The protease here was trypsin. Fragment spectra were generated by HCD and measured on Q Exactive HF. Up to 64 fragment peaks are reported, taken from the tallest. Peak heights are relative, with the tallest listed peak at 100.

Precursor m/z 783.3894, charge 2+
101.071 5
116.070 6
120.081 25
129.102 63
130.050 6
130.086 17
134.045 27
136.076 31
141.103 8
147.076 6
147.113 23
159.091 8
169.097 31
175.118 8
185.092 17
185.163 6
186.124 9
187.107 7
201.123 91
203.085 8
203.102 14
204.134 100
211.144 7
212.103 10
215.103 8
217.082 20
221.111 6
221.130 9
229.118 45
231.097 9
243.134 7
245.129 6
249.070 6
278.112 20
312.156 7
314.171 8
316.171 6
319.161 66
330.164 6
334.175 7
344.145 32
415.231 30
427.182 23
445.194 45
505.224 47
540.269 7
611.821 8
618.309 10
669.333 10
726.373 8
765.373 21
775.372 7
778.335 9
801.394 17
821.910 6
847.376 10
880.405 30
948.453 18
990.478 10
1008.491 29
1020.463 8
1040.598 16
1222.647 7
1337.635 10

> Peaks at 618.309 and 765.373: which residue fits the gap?
Taking the difference yields 147.064, in agreement with phenylalanine (F), residue mass 147.068.

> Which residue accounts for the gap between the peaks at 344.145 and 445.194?
Measured gap 101.049 versus residue mass 101.048: a match to threonine (T).

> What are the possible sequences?
DLDTLKDFIGEN[Deamidated]GK (prob. 99%)

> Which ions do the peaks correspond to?
120.08 imm. F
129.10 y1-H2O
130.09 y1-NH3
147.11 y1
186.12 y2-H2O
187.11 y2-NH3
201.12 a2
204.13 y2
217.08 DT internal
229.12 b2
312.16 LDT-H2O internal
319.16 y3
330.16 LDT internal
344.15 b3
427.18 b4-H2O
445.19 b4
505.22 y5
540.27 b5-H2O
611.82 y11 2+
618.31 y6
669.33 y12 2+
765.37 y7
801.39 b7
880.41 y8
990.48 y9-H2O
1008.49 y9

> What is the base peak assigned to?
What appears at m/z 204.134 is y2, namely the last 2 residues (GK), charge 1+.